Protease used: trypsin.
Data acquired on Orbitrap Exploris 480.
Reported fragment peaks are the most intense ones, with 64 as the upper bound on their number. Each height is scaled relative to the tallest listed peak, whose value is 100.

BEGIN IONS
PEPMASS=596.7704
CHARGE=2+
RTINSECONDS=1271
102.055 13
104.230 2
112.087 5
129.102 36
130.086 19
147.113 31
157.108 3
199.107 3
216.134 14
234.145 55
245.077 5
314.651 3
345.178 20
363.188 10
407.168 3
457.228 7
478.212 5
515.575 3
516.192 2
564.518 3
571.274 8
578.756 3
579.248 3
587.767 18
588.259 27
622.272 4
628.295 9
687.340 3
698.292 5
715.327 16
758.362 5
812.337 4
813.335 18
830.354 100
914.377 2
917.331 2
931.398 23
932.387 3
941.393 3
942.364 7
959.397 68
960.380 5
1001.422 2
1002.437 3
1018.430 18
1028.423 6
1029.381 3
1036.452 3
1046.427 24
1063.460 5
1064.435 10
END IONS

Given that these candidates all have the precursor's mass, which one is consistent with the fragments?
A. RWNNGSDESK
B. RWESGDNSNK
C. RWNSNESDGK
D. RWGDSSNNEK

RWNNGSDESK, listed as A. b and y ion matches: 13 for A, 4 for B, 4 for C and 3 for D.

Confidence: almost certain, 99%
Peak annotations: 102.06 is imm. E, 112.09 is imm. R-NH3, 129.10 is y1-H2O, 130.09 is y1-NH3, 147.11 is y1, 216.13 is y2-H2O, 234.15 is y2, 245.08 is internal DE, 314.65 is b5++, 345.18 is y3-H2O, 363.19 is y3, 407.17 is b7-NH3++, 457.23 is b3, 478.21 is y4, 571.27 is b4, 587.77 is parent-H2O++, 588.26 is parent-NH3++, 622.27 is y6, 628.30 is b5, 715.33 is b6, 812.34 is b7-H2O, 813.34 is b7-NH3, 830.35 is b7, 931.40 is a8, 941.39 is b8-H2O, 942.36 is b8-NH3, 959.40 is b8, 1018.43 is y9-H2O, 1028.42 is b9-H2O, 1046.43 is b9